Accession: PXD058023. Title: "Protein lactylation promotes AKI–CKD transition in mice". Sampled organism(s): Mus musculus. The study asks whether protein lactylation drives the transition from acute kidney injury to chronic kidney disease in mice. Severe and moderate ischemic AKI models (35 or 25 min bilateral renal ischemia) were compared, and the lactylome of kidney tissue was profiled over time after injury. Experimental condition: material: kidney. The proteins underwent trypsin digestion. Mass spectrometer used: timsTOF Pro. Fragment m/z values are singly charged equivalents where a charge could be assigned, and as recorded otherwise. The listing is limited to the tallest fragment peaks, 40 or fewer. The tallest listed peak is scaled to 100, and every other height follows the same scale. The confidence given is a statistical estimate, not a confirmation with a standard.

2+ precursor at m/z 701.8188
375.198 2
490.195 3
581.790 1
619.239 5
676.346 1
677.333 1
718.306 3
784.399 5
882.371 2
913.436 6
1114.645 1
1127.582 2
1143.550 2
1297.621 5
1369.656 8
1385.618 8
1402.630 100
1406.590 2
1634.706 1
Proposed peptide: C(cam)DK(hib)EVYFAER
Confidence in the match: very likely, 90%
Modifications: carbamidomethylation on C1 and hydroxyisobutyrylation on K3
Elemental formula: C61H91N15O21S
Calculated mass: 1401.6235 Da
Mass error: -0.3 ppm
Share of listed intensity explained: 78%
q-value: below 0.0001
Protein match: Cysteine-rich protein 1 (Crip1, P63254)
Location: 7-16
Order not shown by the fragments: C1-K3, Y6-F7, A8-R10
Peak annotations: 375.198 y3 | 490.195 b3 | 619.239 b4 | 718.306 b5 | 784.399 y6 | 913.436 y7 | 1402.630 precursor